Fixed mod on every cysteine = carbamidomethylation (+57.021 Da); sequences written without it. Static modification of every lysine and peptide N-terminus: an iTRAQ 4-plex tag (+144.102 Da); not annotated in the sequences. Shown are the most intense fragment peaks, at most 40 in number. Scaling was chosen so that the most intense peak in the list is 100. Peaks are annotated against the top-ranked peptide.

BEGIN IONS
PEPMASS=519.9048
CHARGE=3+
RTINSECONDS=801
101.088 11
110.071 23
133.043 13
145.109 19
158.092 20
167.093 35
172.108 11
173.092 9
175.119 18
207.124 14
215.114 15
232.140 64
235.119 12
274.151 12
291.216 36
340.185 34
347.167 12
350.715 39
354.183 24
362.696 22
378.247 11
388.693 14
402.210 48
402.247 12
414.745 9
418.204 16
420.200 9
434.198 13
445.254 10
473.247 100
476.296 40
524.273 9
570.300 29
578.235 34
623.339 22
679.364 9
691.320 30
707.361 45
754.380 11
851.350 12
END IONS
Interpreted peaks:
y1: 175.119
y2: 232.140
y3: 347.167
y4: 418.204
y5: 578.235
y6: 691.320
y7: 851.350
b1: 274.151
b2: 402.210
b3: 473.247
b4: 570.300
b5: 707.361
b5^2+: 354.183
b6^2+: 434.198
y1-NH3: 158.092
y2-NH3: 215.114
a3: 445.254
a5: 679.364
internal PH-CO: 207.124
internal PH: 235.119
imm(H): 110.071
imm(C(cam)): 133.043
cleaved tag: 145.109
Candidates:
#1 EQAPHCICAN(+0.98)GR | 99%
Modifications: deamidation on N10; Formula: C59[13C]3H100N21[15N]O21S2; Calculated monoisotopic mass: 1556.6946 Da; Precursor error: -1.3 ppm; Intensity explained: 64%; Backbone bonds with an ion: 11 of 11; Protein's organism: Homo sapiens; Neutral mass: 1556.693 Da; Order not shown by the fragments: none

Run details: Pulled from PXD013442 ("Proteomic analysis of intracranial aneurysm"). Species of origin: Homo sapiens. Sample conditions: material: brain vessel tissue; groups in itraq mix: control and three intracranial aneurysm subgroups (pooled). Protein cleavage by trypsin. The spectra come from LTQ Orbitrap, and fragmentation was by HCD.